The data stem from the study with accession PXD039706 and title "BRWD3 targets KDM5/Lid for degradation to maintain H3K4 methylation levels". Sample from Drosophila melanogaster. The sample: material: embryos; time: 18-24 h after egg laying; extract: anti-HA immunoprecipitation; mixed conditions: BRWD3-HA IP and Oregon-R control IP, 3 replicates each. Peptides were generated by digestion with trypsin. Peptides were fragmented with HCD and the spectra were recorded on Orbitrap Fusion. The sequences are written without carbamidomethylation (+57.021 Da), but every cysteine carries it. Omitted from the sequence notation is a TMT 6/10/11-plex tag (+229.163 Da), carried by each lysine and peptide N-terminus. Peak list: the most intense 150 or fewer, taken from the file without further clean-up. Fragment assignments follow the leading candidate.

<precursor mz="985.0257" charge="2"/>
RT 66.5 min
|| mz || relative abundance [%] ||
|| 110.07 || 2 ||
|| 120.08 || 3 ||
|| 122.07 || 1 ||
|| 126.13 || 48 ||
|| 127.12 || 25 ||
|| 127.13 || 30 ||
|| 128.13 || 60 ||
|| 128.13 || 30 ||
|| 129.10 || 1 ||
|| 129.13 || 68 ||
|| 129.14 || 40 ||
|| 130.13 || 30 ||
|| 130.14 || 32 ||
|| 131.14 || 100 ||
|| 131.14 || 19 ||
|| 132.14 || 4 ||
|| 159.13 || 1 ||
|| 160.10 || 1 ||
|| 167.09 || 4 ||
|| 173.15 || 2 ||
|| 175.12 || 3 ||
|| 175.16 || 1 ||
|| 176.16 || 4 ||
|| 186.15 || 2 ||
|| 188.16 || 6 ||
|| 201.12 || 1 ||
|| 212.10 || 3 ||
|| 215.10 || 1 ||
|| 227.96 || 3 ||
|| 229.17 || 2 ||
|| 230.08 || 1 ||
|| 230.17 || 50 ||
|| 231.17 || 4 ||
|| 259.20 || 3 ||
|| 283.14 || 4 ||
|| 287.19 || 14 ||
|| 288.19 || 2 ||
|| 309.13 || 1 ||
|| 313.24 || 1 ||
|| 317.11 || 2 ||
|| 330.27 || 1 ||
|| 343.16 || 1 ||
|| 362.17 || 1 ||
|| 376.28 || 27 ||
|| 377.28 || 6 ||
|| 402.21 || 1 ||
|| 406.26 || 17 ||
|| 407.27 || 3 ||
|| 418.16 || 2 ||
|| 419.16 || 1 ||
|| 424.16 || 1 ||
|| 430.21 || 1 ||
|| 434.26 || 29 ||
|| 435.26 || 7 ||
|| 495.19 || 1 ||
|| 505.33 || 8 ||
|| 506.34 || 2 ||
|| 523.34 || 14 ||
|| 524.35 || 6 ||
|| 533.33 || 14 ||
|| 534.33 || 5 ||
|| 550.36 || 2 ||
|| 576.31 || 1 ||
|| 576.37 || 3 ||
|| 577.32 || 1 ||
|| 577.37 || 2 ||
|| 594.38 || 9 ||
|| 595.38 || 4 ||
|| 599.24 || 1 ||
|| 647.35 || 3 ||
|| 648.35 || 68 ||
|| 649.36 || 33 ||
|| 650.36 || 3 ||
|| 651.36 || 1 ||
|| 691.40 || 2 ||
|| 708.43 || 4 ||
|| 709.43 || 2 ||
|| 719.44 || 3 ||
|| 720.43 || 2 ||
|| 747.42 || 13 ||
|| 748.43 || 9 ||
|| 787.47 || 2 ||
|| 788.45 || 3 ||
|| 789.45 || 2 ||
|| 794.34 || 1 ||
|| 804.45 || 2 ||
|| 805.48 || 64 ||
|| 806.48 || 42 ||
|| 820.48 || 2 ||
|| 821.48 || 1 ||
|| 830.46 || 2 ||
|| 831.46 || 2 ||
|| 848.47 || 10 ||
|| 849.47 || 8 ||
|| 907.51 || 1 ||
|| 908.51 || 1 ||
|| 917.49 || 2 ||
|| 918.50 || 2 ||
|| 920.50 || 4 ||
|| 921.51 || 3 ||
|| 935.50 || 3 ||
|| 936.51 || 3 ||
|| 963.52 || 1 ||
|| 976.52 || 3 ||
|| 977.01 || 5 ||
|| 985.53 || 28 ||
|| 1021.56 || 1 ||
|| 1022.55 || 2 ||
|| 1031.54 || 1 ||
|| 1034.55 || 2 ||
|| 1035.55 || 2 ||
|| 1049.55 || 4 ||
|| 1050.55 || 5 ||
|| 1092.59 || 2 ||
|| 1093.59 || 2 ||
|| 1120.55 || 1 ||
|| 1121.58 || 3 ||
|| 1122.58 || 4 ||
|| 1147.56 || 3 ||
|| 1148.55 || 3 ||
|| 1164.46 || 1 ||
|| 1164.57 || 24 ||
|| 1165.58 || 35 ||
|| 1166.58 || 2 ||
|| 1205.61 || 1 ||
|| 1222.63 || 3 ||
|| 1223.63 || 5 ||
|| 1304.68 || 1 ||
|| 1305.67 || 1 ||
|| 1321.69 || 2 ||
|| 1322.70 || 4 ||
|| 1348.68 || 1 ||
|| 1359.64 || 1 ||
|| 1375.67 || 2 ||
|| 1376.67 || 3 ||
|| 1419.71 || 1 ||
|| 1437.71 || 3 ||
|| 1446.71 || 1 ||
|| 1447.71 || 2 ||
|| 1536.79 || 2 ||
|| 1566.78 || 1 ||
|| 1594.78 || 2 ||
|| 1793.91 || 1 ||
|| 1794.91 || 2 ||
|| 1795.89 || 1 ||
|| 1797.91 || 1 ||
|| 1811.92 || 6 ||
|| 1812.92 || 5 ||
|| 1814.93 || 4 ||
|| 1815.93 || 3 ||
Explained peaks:
| m/z | ion |
|---|---|
| 376.28 | y(1) +K |
| 523.34 | y(2) +F |
| 594.38 | y(3) +A |
| 708.43 | y(4) +N |
| 805.48 | y(5) +P |
| 920.50 | y(6) +D |
| 1034.55 | y(7) +N |
| 1121.58 | y(8) +S |
| 1222.63 | y(9) +T |
| 1321.69 | y(10) +V |
| 287.19 | b(1) +G |
| 434.26 | b(2) +F |
| 533.33 | b(3) +V |
| 648.35 | b(4) +N(+0.98) |
| 747.42 | b(5) +V |
| 848.47 | b(6) +T |
| 935.50 | b(7) +S |
| 1049.55 | b(8) +N |
| 1164.57 | b(9) +D |
| 1375.67 | b(11) +PN |
| 1446.71 | b(12) +A |
| 576.37 | y(3)-H2O |
| 691.40 | y(4)-NH3 |
| 788.45 | y(5)-NH3 |
| 1205.61 | y(9)-NH3 |
| 830.46 | b(6)-H2O |
| 917.49 | b(7)-H2O |
| 1031.54 | b(8)-H2O |
| 259.20 | a(1) |
| 406.26 | a(2) |
| 505.33 | a(3) |
| 820.48 | a(6) |
| 907.51 | a(7) |
| 1021.56 | a(8) |
| 201.12 | int(VT) |
| 212.10 | int(PN) |
| 215.10 | int(VN(+0.98)) |
| 230.08 | int(ND) |
| 283.14 | int(PNA) |
| 317.11 | int(SND) |
| 362.17 | int(FVN(+0.98)) |
| 418.16 | int(TSND) |
| 430.21 | int(PNAF) |
| 120.08 | imm(F) |
| 230.17 | intact tag |
| 126.13 | reporter ion |
| 127.12 | reporter ion |
| 127.13 | reporter ion |
| 128.13 | reporter ion |
| 128.13 | reporter ion |
| 129.13 | reporter ion |
| 129.14 | reporter ion |
| 130.13 | reporter ion |
| 130.14 | reporter ion |
| 131.14 | reporter ion |
| 131.14 | reporter ion |
| 132.14 | reporter ion M+1 |
| 231.17 | intact tag M+1 |
| 288.19 | b(1) M+1 |
| 377.28 | y(1) M+1 |
| 407.27 | a(2) M+1 |
| 419.16 | int(TSND) M+1 |
| 435.26 | b(2) M+1 |
| 506.34 | a(3) M+1 |
| 524.35 | y(2) M+1 |
| 534.33 | b(3) M+1 |
| 577.37 | y(3)-H2O M+1 |
| 595.38 | y(3) M+1 |
| 649.36 | b(4) M+1 |
| 650.36 | b(4) M+2 |
| 651.36 | b(4) M+3 |
| 709.43 | y(4) M+1 |
| 748.43 | b(5) M+1 |
| 789.45 | y(5)-NH3 M+1 |
| 806.48 | y(5) M+1 |
| 821.48 | a(6) M+1 |
| 849.47 | b(6) M+1 |
| 918.50 | b(7)-H2O M+1 |
| 921.51 | y(6) M+1 |
| 936.51 | b(7) M+1 |
| 1022.55 | a(8) M+1 |
| 1035.55 | y(7) M+1 |
| 1122.58 | y(8) M+1 |
| 1165.58 | b(9) M+1 |
| 1166.58 | b(9) M+2 |
Candidate: GFVN(+0.98)VTSNDPNAFK
Posterior probability: 99%
Modified residues: deamidation on N4
Molecular formula: C83[13C]8H139N19[15N]2O27
Precursor error: +0.5 ppm
Intensity explained: 87%
Bonds covered: 13 of 13
Measured neutral mass: 1968.037 Da